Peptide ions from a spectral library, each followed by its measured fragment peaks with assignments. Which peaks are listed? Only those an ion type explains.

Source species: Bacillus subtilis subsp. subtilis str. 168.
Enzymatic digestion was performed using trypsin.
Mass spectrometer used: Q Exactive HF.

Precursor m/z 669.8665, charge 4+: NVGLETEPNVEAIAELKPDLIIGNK
picco 102.055: 2170 (imm E) / picco 129.102: 5185 (y1-H2O) / picco 143.118: 1863 (internal GL-CO) / picco 147.113: 1095 (y1) / picco 157.134: 994 (internal AI-CO)
picco 171.113: 1915 (internal GL) / picco 185.128: 793 (internal AI) / picco 186.124: 9999 (a2) / picco 201.087: 1817 (internal EA) / picco 212.103: 3715 (internal PN)
picco 213.087: 1400 (internal PD) / picco 214.119: 4841 (b2) / picco 229.118: 835 (internal VE) / picco 231.098: 715 (internal ET) / picco 242.186: 900 (internal LK)
picco 271.140: 1571 (b3) / picco 300.155: 890 (internal GLE) / picco 311.171: 957 (internal PNV) / picco 314.171: 1202 (internal EAI) / picco 318.177: 1970 (y3)
picco 326.171: 843 (internal PDL) / picco 384.224: 901 (b4) / picco 431.261: 1616 (y4) / picco 440.214: 868 (internal EPNV) / picco 499.306: 660 (y9^2+)
picco 513.267: 1445 (b5) / picco 596.304: 641 (b6-H2O) / picco 614.314: 765 (b6) / picco 620.370: 831 (y11^2+) / picco 645.370: 6620 (y18^3+)
picco 655.888: 4123 (y12^2+) / picco 712.430: 2727 (y13^2+) / picco 725.346: 915 (b7-H2O) / picco 726.327: 905 (b7-NH3) / picco 743.357: 1968 (b7)
picco 747.948: 3357 (y14^2+) / picco 812.470: 5263 (y15^2+) / picco 862.004: 1518 (y16^2+) / picco 869.509: 2937 (y8) / picco 919.025: 662 (y17^2+)
picco 954.454: 1305 (b9) / picco 967.560: 3379 (y18^2+) / picco 997.607: 664 (y9) / picco 1110.690: 814 (y10) / picco 1310.769: 637 (y12)
ID confidence: secure